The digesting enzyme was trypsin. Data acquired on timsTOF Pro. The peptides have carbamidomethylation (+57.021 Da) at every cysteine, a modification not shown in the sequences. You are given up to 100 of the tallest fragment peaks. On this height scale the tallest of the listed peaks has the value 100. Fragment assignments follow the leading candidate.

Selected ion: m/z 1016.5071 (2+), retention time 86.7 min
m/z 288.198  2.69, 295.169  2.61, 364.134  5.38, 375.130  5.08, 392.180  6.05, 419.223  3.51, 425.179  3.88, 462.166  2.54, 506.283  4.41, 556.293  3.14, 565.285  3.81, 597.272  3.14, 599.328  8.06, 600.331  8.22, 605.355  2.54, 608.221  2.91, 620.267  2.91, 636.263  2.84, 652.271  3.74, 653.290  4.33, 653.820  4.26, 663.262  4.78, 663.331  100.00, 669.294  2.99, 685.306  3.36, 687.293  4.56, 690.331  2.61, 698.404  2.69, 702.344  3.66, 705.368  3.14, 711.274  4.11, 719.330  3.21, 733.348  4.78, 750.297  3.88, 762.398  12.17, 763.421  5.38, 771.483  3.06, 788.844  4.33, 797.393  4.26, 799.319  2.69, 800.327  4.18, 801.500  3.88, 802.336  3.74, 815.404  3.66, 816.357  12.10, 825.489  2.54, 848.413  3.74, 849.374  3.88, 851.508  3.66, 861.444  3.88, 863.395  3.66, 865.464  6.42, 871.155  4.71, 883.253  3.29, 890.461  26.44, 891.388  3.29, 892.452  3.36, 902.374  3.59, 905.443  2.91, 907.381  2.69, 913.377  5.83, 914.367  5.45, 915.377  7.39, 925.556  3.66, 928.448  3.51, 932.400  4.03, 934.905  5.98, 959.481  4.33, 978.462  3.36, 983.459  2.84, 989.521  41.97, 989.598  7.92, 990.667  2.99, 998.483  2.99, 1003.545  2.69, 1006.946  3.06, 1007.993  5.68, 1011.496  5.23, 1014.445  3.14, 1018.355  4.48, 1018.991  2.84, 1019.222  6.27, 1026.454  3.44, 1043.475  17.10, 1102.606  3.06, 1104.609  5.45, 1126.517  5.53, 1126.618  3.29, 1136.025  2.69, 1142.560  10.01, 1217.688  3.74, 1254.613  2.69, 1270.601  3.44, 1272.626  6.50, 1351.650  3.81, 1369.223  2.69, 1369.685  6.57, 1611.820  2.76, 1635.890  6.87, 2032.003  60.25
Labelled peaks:
288.198  y2 +LR
663.331  y5 +PM[Oxidation]M
762.398  y6 +V
890.461  y7 +Q
989.521  y8 +V
1102.606  y9 +I
861.444  y14^2
653.290  b5
816.357  b6 +Y
1043.475  b8 +NI
1142.560  b9 +V
1270.601  b10 +Q
1369.685  b11 +V
599.328  y5-64
698.404  y6-64
636.263  b5-17
799.319  b6-17
913.377  b7-17
1026.454  b8-17
1351.650  b11-18
1007.993  parent-17^2
2032.003  parent
392.180  internal-YID
Sequence: FYIDNYNIVQVPM[Oxidation]MLR
ID confidence: weak, 50%
Alternative assignments: FYIDNYNIVQVPMM[Oxidation]LR - weak, 50%
These differ only in where the modification sits.
Neutral mass: 2031.000 Da